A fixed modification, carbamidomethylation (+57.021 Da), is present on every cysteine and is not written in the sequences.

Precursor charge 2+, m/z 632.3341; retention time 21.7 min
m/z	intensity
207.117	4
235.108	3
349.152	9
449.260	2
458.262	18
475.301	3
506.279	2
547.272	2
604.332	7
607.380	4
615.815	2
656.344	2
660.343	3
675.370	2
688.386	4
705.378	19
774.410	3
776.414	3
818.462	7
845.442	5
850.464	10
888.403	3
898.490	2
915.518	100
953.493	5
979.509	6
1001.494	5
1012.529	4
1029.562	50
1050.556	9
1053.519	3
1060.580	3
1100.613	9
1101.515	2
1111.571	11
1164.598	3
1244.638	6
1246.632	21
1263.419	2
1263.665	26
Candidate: YANPLTEQSLK [firm, 99%]
Modifications: none | Monoisotopic mass: 1262.6507 Da | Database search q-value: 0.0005 | Residues the ladder does not order: Y1-A2, E7-K11
Explained peaks: 235.108 [b2], 349.152 [b3], 449.260 [y8-18^2], 458.262 [y8^2], 506.279 [y9-18^2], 604.332 [y5], 660.343 [b6], 705.378 [y6], 818.462 [y7], 898.490 [y8-17], 915.518 [y8], 1012.529 [y9-17], 1029.562 [y9], 1263.665 [precursor]
Further peaks fit a co-eluting peptide: TNAENEFVTIK (2+), giving 607.380 [y5], 850.464 [y7], 979.509 [y8], 1050.556 [y9], 1164.598 [y10]

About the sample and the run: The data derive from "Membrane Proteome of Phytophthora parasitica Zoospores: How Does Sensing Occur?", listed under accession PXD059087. The sample was prepared from Phytophthora nicotianae. Conditions of this sample: material: zoospore cell body membrane fraction; time: zoospore stage; medium: V8 liquid medium, then 2% water agar for 7 days, zoospores released in water; extract: membrane-enriched (Mem-PER), SDS-PAGE gel band in-gel tryptic digest. Digested with trypsin. Source instrument: timsTOF Pro.